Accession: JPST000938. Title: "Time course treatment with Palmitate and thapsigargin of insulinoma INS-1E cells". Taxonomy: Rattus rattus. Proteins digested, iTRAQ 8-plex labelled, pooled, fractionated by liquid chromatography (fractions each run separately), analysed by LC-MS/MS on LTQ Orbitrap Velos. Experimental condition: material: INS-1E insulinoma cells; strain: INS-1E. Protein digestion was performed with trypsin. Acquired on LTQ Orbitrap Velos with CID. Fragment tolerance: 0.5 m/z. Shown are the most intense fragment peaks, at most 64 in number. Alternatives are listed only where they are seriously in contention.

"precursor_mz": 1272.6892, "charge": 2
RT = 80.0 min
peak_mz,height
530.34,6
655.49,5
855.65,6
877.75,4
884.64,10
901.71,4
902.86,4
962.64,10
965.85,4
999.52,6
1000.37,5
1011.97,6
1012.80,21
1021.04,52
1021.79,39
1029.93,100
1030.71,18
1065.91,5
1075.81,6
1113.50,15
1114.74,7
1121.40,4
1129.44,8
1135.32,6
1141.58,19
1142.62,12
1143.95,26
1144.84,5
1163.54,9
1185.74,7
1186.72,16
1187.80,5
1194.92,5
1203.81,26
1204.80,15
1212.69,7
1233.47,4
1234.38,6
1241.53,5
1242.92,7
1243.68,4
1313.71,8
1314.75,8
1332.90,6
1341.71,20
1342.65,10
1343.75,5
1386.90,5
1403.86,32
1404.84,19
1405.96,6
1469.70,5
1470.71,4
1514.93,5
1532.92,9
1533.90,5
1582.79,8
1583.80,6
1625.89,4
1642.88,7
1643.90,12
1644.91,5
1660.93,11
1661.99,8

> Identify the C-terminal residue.
Arginine (R).

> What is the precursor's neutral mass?
Take the m/z, subtract 1.00728, multiply what remains by 2, and you get 2543.364 Da.

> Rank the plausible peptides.
[+42.0106]-SELDQLRQEAEQLK[+304.2054]NQIR [confident]

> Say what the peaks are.
ion	m/z
y4	530.34
b7	884.64
y5	962.64
y13^2	965.85
y14^2	1029.93
y6	1075.81
b9	1141.58
b9 M+1	1142.62
y16^2	1143.95
y7-NH3	1186.72
y7-NH3 M+1	1187.80
y7	1203.81
y7 M+1	1204.80
b10	1212.69
a11	1313.71
y8-H2O	1314.75
y8	1332.90
b11	1341.71
b11 M+1	1342.65
y9-NH3	1386.90
y9	1403.86
y9 M+1	1404.84
b12	1469.70
b12 M+1	1470.71
y10-H2O	1514.93
y10	1532.92
y10 M+1	1533.90
b13	1582.79
b13 M+1	1583.80
y11-H2O	1642.88
y11-NH3	1643.90
y11-NH3 M+1	1644.91
y11	1660.93
y11 M+1	1661.99

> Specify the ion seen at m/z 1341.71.
m/z 1341.71, ion b11, the first 11 residues (SELDQLRQEAE), charge 1+.

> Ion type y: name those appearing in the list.
y4, y5, y6, y7, y8, y9, y10, y11, y13, y14 and y16.